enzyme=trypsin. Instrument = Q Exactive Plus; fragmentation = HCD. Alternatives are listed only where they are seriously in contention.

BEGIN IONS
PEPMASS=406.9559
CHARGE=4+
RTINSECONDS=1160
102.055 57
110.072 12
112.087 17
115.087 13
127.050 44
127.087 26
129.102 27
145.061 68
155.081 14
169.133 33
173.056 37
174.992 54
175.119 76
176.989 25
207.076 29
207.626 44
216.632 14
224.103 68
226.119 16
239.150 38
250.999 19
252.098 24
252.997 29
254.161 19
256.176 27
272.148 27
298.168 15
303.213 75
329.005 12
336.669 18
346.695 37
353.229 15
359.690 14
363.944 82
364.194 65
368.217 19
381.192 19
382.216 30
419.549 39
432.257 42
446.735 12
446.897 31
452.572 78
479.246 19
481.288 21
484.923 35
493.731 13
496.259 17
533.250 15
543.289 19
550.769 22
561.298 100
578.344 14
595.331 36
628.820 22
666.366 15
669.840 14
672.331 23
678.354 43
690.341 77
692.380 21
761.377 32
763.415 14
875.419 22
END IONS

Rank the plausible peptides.
DGPVRPQNAEEEKR, 99%

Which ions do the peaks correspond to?
102.055 → imm E
112.087 → imm R-NH3
127.087 → int. GP-CO
145.061 → a2
155.081 → int. GP
173.056 → b2
175.119 → y1
207.626 → y3-H2O²⁺
216.632 → y3²⁺
226.119 → int. PQ
252.098 → b3-H2O
254.161 → int. RP
256.176 → int. VR
272.148 → y4-H2O²⁺
303.213 → y2
336.669 → y5-H2O²⁺
353.229 → int. PVR
363.944 → y12⁴⁺
364.194 → y12⁴⁺ M+1
381.192 → y6²⁺
419.549 → y10³⁺
432.257 → y3
452.572 → y11³⁺
481.288 → int. VRPQ
484.923 → y12³⁺
493.731 → y8-NH3²⁺
496.259 → int. RPQN
543.289 → y4-H2O
550.769 → y9²⁺
561.298 → y4
578.344 → int. PVRPQ
628.820 → y10²⁺
669.840 → y11-NH3²⁺
672.331 → y5-H2O
678.354 → y11²⁺
690.341 → y5
692.380 → int. PVRPQN
761.377 → y6
875.419 → y7